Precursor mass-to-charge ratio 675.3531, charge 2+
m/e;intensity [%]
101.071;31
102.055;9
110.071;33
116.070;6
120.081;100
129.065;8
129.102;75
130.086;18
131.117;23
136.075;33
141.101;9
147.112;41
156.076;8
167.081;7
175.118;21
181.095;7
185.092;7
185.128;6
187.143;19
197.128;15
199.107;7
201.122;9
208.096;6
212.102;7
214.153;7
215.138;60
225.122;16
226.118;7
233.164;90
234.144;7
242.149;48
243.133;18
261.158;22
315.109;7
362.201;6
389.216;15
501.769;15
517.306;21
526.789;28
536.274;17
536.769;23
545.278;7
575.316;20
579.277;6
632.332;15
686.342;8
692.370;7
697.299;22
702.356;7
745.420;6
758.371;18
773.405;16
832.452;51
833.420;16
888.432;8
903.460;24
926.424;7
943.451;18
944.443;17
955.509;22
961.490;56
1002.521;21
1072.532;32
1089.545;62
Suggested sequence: FIQESLDRVDK [99%]
Calculated mass: 1348.6987 Da; Matched intensity: 55%; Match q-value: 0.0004; Residues whose order the peaks leave open: F1-I2, R8-D10
Peaks accounted for: imm Q = 101.071, imm E = 102.055, imm F = 120.081, y1-H2O = 129.102, y1-NH3 = 130.086, y1 = 147.112, int SL = 201.122, int IQ-CO = 214.153, a2 = 233.164, int IQ = 242.149, b2 = 261.158, b3 = 389.216, y4 = 517.306, b9-NH3++ = 536.274, y9-NH3++ = 536.769, y9++ = 545.278, y5 = 632.332, y6 = 745.420, y7 = 832.452, y8 = 961.490, y9-NH3 = 1072.532, y9 = 1089.545

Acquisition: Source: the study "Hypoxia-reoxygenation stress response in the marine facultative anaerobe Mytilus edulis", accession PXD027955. The sample material stems from Mytilus edulis. Recorded for this sample: material: digestive gland mitochondria; extract: phosphoprotein enrichment; treatment: normoxic control. Proteolytic enzyme: trypsin. MS used: Q Exactive.